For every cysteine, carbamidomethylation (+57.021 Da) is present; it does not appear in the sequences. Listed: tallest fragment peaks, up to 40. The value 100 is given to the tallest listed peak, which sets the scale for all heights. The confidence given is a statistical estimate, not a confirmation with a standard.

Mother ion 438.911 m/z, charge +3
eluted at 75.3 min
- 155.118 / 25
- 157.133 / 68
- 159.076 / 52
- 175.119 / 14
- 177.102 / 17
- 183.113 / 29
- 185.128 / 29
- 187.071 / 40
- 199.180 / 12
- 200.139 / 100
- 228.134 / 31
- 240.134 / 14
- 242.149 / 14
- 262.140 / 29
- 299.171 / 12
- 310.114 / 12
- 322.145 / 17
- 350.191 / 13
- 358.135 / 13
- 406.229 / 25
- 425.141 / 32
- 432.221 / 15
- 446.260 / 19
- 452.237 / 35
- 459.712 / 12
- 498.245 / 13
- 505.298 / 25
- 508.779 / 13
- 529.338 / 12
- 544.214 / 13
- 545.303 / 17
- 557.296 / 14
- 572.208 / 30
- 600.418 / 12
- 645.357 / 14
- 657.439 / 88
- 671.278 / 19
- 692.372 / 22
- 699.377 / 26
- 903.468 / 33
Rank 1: NLALGFGHVGTTK
How sure: firm, 99%
Modifications: none | Monoisotopic mass: 1313.7092 Da | Explained intensity: 32% | Bonds covered: 6 of 12 | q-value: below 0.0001 | Protein's organism: Ruegeria pomeroyi | Measured neutral mass: 1313.711 Da | Order not shown by the fragments: N1-L2, G5-F6, G7-H8, G10-K13
Peaks accounted for: 200.14 (a2); 452.24 (y9^2+); 903.47 (y9); 228.13 (b2); 699.38 (y7); 505.30 (y5); 406.23 (y4); 242.15 (int(ALG)); 508.78 (y10^2+); 350.19 (y7^2+); 299.17 (b3)
Further peaks fit a co-eluting peptide: ALFLEAGR (2+, m/z 438.75): 175.12 (y1); 185.13 (b2); 432.22 (y4); 545.30 (y5); 645.36 (b6); 692.37 (y6)

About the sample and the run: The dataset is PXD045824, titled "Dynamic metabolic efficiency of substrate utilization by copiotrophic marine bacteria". The study covers Alteromonas macleodii and Ruegeria pomeroyi DSS-3. Sample conditions: strain: DSS-3; material: cells; medium: acetate. Proteolytic enzyme: trypsin. Acquired on Orbitrap Fusion.